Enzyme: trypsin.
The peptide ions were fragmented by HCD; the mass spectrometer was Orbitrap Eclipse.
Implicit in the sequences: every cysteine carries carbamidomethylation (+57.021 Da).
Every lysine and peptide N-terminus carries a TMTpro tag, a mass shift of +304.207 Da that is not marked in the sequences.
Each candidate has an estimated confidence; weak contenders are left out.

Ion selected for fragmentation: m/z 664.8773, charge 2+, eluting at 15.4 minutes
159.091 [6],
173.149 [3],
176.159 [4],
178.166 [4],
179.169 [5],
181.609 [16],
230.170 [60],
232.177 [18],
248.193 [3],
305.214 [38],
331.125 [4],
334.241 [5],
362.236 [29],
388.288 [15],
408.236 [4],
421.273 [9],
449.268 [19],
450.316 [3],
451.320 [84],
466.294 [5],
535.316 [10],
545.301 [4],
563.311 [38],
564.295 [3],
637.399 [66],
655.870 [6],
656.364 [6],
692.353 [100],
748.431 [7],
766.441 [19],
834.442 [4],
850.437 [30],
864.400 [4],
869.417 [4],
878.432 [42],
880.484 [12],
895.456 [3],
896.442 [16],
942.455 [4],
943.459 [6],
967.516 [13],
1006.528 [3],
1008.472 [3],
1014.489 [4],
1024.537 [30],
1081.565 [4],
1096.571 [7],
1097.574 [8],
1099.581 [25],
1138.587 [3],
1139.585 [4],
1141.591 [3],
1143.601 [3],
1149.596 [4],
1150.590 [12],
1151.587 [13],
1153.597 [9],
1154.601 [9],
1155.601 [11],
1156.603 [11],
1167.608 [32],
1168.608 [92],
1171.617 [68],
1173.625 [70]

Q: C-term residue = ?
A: Lysine, written K.

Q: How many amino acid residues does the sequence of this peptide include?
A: Residue count: 7.

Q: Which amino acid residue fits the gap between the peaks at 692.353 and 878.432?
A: The gap comes to 186.079. The residue that fits is tryptophan (W), residue mass 186.079.

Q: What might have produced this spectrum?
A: GSGGEWK [98%]

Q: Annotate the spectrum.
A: 159.091 -> imm W, 305.214 -> cleaved tag, 331.125 -> int(SGGE), 334.241 -> a1+, 362.236 -> b1+, 421.273 -> a2+, 449.268 -> b2+, 451.320 -> y1+, 535.316 -> a4+, 545.301 -> b4-H2O+, 563.311 -> b4+, 637.399 -> y2+, 655.870 -> parent-H2O++, 656.364 -> parent-NH3++, 692.353 -> b5+, 748.431 -> y3-H2O+, 766.441 -> y3+, 850.437 -> a6+, 878.432 -> b6+, 880.484 -> y5+, 967.516 -> y6+

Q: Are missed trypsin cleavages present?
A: No.

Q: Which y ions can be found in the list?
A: y1, y2, y3, y5 and y6.